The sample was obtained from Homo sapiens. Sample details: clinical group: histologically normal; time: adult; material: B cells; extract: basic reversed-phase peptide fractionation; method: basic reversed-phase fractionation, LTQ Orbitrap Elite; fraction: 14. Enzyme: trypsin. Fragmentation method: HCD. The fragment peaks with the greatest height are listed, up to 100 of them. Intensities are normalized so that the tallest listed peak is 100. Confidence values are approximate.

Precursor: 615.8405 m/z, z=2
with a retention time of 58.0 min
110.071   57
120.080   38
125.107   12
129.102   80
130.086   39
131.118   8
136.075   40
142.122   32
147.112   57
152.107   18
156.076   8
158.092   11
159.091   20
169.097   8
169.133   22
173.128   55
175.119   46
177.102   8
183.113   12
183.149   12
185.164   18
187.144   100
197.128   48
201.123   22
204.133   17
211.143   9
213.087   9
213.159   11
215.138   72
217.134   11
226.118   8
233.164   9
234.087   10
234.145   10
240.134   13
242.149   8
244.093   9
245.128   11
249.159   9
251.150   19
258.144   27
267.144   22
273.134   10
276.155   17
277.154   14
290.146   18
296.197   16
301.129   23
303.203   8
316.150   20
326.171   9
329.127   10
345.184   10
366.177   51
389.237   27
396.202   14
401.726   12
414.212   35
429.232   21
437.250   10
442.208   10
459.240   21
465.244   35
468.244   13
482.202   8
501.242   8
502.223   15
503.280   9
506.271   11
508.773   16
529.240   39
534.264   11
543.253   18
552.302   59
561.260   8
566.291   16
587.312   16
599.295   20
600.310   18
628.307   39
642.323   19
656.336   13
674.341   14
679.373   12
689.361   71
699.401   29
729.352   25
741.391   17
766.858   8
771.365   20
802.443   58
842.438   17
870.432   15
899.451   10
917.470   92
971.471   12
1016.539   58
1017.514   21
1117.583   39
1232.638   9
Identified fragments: 147.112 y1 +K | 276.155 y2 +E | 389.237 y3 +L | 552.302 y4 +Y | 689.361 y5 +H | 345.184 y5^2+ | 802.443 y6 +L | 401.726 y6^2+ | 917.470 y7 +D | 459.240 y7^2+ | 1016.539 y8 +V | 508.773 y8^2+ | 1117.583 y9 +T | 215.138 b2 +LT | 429.232 b4 +VD | 679.373 b6 +LH | 842.438 b7 +Y | 129.102 y1-18 | 130.086 y1-17 | 258.144 y2-18 | 899.451 y7-18 | 197.128 b2-18 | 296.197 b3-18 | 187.144 a2 | 173.128 internal TV-28 | 183.113 internal TV-18 | 201.123 internal TV | 249.159 internal YL-28 | 251.150 internal LH | 273.134 internal HY-28 | 277.154 internal YL | 301.129 internal HY | 316.150 internal TVD | 366.177 internal DLH | 414.212 internal LHY | 465.244 internal VDLH | 529.240 internal DLHY | 543.253 internal HYLE | 110.071 immonium H | 136.075 immonium Y
Top candidate: LTVDLHYLEK 0.99
PTMs: none | Error: +0.7 ppm | Matched intensity: 62% | Bonds covered: 9 of 9 | Protein match: HAUS augmin-like complex subunit 6 (HAUS6, Q7Z4H7) | Position in protein: 330-339 | Organism: Homo sapiens | Order not fixed by the main ion series: none